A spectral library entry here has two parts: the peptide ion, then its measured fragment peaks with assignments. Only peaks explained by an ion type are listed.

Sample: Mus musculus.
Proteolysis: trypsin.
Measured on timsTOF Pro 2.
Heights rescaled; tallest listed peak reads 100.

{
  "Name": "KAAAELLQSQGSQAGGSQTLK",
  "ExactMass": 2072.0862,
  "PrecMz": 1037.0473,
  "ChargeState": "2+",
  "ions": [[271.176, 19, "b3"], [343.159, 13, "int. AAAE"], [443.261, 24, "a5"], [471.260, 30, "b5"], [489.301, 16, "y4"], [576.325, 22, "y5"], [584.339, 46, "b6"], [690.372, 15, "y7"], [697.424, 100, "b7"], [825.483, 45, "b8"], [847.915, 23, "b18-H2O 2+"], [856.925, 54, "b18 2+"], [912.514, 24, "b9"], [955.502, 20, "b20-NH3 2+"], [1015.509, 15, "y11-H2O"], [1028.043, 29, "precursor-H2O 2+"], [1028.532, 40, "precursor-NH3 2+"], [1029.032, 65, "precursor-NH3 2+ iso1"], [1033.524, 57, "y11"], [1166.596, 17, "b12-H2O"], [1248.633, 15, "y13"], [1366.686, 12, "b14-NH3"], [1376.694, 27, "y14"], [1602.832, 15, "y16"]]
}
Reliability: 0.99

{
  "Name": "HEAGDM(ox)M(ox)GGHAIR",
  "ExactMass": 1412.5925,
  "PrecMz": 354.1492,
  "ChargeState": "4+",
  "ions": [[198.086, 11, "b4 2+"], [239.114, 8, "a2"], [267.105, 10, "b2"], [288.200, 17, "y2"], [320.132, 25, "b3-H2O"], [338.140, 9, "b3"], [359.235, 100, "y3"], [377.150, 7, "b4-H2O"], [395.164, 19, "b4"], [492.184, 21, "b5-H2O"], [496.292, 6, "y4"], [610.339, 25, "y6"]]
}
Reliability: 0.90

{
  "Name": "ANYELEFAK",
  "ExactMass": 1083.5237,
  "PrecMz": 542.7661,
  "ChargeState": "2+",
  "ions": [[365.217, 71, "y3"], [372.176, 31, "int. ELE"], [390.198, 26, "int. LEF"], [461.239, 13, "int. LEFA"], [476.248, 28, "y4-H2O"], [478.198, 12, "b4"], [494.257, 78, "y4"], [498.244, 11, "y8-H2O 2+"], [507.244, 12, "y8 2+"], [535.236, 22, "int. YELE"], [607.343, 100, "y5"], [736.381, 77, "y6"], [899.452, 78, "y7"]]
}
Reliability: 0.99

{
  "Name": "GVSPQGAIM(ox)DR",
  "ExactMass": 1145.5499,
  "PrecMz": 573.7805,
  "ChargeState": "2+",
  "ions": [[273.116, 12, "y2-NH3"], [339.665, 10, "y6 2+"], [341.181, 15, "b4"], [373.181, 22, "y3-CH4SO"], [394.687, 25, "y7-H2O 2+"], [395.179, 19, "y7-NH3 2+"], [437.179, 20, "y3"], [452.215, 77, "y8 2+"], [550.266, 16, "y4"], [557.302, 10, "y5-CH4SO"], [614.324, 61, "y6-CH4SO"], [678.320, 100, "y6"], [742.380, 33, "y7-CH4SO"], [789.351, 43, "y7-NH3"], [806.377, 72, "y7"], [839.432, 73, "y8-CH4SO"], [886.403, 29, "y8-NH3"], [903.433, 72, "y8"], [926.463, 18, "y9-CH4SO"], [990.466, 22, "y9"]]
}
Reliability: 0.99